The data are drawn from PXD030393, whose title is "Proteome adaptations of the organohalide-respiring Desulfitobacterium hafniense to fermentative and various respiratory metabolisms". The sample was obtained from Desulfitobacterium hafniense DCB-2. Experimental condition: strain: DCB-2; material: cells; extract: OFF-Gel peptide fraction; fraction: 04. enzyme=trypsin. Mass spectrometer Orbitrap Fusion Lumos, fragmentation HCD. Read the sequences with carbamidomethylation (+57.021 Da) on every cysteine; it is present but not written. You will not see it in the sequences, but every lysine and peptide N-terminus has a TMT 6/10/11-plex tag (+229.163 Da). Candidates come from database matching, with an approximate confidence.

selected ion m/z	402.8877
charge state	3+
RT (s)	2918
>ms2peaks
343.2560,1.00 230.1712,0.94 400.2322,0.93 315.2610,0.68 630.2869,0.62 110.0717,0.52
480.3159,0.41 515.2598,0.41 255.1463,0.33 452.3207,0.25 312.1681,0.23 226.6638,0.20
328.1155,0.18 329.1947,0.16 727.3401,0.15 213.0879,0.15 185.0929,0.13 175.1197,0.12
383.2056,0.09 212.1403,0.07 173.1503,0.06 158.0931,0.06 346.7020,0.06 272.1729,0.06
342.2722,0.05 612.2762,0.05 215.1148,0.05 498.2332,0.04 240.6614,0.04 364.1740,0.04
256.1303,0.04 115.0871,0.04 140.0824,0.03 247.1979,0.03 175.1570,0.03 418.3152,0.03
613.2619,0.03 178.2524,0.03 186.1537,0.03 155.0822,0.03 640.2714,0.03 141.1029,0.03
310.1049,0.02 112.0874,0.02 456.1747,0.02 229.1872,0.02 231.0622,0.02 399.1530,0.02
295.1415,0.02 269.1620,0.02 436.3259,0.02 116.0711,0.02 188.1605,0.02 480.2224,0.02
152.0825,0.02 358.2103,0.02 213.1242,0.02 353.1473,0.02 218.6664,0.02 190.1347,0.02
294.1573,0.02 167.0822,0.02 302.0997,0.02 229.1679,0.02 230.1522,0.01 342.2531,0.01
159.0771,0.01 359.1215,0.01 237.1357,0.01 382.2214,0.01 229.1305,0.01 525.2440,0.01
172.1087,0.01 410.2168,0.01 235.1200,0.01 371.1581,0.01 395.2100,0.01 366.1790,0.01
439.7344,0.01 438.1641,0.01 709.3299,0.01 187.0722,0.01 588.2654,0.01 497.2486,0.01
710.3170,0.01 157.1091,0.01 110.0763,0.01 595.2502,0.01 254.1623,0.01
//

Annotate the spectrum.
175.1197 [y1], 272.1729 [y2], 329.1947 [y3], 400.2322 [y4], 515.2598 [y5], 630.2869 [y6], 727.3401 [y7], 364.1740 [y7(2+)], 343.2560 [b1], 480.3159 [b2], 240.6614 [b2(2+)], 346.7020 [b4(2+)], 439.7344 [b6(2+)], 157.1091 [y1-18], 158.0931 [y1-17], 254.1623 [y2-18], 255.1463 [y2-17], 312.1681 [y3-17], 382.2214 [y4-18], 383.2056 [y4-17], 497.2486 [y5-18], 498.2332 [y5-17], 612.2762 [y6-18], 613.2619 [y6-17], 709.3299 [y7-18], 710.3170 [y7-17], 395.2100 [b5-18(2+)], 315.2610 [a1], 452.3207 [a2], 155.0822 [internal GP], 159.0771 [internal DA-28], 185.0929 [internal PD-28], 187.0722 [internal DA], 213.0879 [internal PD], 231.0622 [internal DD], 235.1200 [internal HP], 302.0997 [internal DDA], 328.1155 [internal PDD], 359.1215 [internal DDAG], 399.1530 [internal PDDA], 456.1747 [internal PDDAG], 110.0717 [imm(H)], 112.0874 [imm(R-17)], 230.1712 [intact tag]

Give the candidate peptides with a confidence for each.
IHPDDAGPR
Conf.: 99%

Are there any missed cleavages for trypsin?
Missed sites: 0.

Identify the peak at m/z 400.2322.
Identity of m/z 400.2322: y4 - the last 4 residues (AGPR), charge 1+.